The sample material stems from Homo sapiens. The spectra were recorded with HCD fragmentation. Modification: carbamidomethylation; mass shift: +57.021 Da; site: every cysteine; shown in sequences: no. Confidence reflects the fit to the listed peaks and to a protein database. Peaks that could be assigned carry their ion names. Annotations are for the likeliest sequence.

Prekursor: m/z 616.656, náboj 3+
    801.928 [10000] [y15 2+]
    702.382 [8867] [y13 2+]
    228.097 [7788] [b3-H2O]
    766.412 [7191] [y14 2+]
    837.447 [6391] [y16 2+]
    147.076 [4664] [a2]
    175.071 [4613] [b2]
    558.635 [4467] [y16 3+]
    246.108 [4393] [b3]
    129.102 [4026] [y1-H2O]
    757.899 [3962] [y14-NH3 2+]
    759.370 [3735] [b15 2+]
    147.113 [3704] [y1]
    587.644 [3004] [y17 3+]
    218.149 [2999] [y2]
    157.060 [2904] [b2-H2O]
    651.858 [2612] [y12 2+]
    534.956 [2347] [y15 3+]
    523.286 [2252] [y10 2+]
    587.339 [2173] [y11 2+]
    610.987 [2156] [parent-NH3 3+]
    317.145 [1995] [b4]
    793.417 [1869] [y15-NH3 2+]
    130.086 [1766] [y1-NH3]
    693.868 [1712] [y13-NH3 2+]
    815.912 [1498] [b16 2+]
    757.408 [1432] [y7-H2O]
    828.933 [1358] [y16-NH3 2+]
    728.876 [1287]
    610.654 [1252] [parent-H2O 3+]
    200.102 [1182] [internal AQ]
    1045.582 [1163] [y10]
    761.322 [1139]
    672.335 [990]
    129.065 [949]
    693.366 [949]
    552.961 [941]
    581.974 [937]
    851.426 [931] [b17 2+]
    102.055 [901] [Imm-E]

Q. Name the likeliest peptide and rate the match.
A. SSAAQTEKGGRTQSQLAK
Certainty: 99%